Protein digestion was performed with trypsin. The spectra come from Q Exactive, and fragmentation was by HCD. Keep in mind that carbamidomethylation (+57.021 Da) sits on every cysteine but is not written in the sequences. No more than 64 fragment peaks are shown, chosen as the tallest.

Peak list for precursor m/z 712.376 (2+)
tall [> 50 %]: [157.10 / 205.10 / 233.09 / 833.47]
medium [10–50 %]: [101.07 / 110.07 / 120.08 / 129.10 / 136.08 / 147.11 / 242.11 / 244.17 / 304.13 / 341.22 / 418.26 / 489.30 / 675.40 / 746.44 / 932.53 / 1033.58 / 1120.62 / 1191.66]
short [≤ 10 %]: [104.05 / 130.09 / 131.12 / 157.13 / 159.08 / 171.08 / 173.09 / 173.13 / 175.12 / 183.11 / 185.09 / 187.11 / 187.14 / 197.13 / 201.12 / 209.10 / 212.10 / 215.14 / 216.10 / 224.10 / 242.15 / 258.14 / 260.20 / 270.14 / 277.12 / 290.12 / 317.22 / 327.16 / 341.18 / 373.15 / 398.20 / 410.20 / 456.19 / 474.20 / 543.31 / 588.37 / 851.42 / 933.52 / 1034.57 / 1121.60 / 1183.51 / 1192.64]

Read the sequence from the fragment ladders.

Precursor m/z 712.376 at 2+ works out to 1422.737 Da neutral mass.

y ladder (C-terminus first), start = water + proton (19.018):
y1 147.11: +128.09 = K
y2 260.20: +113.09 = L/I
y3 317.22: +57.02 = G
y4 418.26: +101.04 = T
y5 489.30: +71.04 = A
y6 588.37: +99.07 = V
y7 675.40: +87.03 = S
y8 746.44: +71.04 = A
y9 833.47: +87.03 = S
y10 932.53: +99.06 = V
y11 1033.58: +101.05 = T
y12 1120.62: +87.04 = S
y13 1191.66: +71.04 = A
Remainder from the last y ion to MH+: 232.08 = a gap that fits M + T (order open)

b-ion ladder, read starting at the N-terminus, from a single proton (1.007):
b2 233.09: +232.08 = a gap that fits M + T (order open)
b3 304.13: +71.04 = A

Sequence with mass gaps: <232.08>ASTVSASVATGLK. Leu and Ile weigh the same, so both are written L.

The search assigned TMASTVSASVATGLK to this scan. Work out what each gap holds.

232.08 = TM (calculated 232.088)
Peptide mass: 1422.739 Da (calculated).

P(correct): 99%
Annotated peaks:
| m/z | ion |
|---|---|
| 104.05 | imm. M |
| 129.10 | y1-H2O |
| 130.09 | y1-NH3 |
| 147.11 | y1 |
| 159.08 | int AS |
| 173.09 | int AT |
| 173.13 | int TV-CO |
| 183.11 | int TV-H2O |
| 187.11 | int VS |
| 201.12 | int TV |
| 205.10 | a2 |
| 233.09 | b2 |
| 258.14 | int VSA |
| 260.20 | y2 |
| 290.12 | int MAS |
| 304.13 | b3 |
| 317.22 | y3 |
| 373.15 | b4-H2O |
| 418.26 | y4 |
| 474.20 | b5-H2O |
| 489.30 | y5 |
| 588.37 | y6 |
| 675.40 | y7 |
| 746.44 | y8 |
| 833.47 | y9 |
| 932.53 | y10 |
| 1033.58 | y11 |
| 1120.62 | y12 |
| 1191.66 | y13 |